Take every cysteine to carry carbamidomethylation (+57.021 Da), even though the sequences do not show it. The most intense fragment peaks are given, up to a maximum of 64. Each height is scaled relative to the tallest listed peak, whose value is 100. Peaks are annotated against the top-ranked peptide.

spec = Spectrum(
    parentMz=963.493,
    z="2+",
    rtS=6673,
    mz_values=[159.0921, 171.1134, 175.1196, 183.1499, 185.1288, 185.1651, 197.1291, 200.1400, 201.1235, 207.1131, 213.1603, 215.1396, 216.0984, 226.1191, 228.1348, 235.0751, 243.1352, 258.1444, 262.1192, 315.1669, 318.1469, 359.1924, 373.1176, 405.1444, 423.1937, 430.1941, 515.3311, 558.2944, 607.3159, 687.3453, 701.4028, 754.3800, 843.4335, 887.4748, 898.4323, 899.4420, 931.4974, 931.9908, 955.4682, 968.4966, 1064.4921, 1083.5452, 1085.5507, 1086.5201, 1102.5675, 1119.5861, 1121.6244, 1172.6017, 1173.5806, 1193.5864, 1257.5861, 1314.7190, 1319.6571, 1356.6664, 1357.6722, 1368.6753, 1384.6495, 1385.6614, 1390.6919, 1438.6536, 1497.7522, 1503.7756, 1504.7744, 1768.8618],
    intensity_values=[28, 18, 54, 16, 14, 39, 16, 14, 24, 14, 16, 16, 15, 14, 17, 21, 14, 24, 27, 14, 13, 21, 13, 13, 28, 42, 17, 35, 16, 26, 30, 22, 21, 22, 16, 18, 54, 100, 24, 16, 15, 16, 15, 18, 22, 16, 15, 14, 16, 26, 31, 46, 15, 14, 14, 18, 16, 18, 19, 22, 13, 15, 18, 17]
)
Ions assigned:
| m/z | ion |
|---|---|
| 607.3159 | y(5)+ |
| 754.3800 | y(6)+ +F |
| 968.4966 | y(8)+ +TI |
| 1083.5452 | y(9)+ +D |
| 1368.6753 | y(11)+ +WV |
| 899.4420 | y(15)++ |
| 315.1669 | b(3)+ +KGD[Methyl] |
| 430.1941 | b(4)+ +D |
| 558.2944 | b(5)+ +K |
| 843.4335 | b(7)+ +WV |
| 1172.6017 | b(10)+ +DTI |
| 1319.6571 | b(11)+ +F |
| 258.1444 | y(2)-H2O+ |
| 159.0921 | immonium W |
Rank 1: KGD[Methyl]DKWVDTIFSLMEK (70%); KGDD[Methyl]KWVDTIFSLMEK (10%); K[Methyl]GDDKWVDTIFSLMEK (5%)
Neutral mass: 1924.971 Da

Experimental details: The digesting enzyme was trypsin. Which instrument? Q Exactive.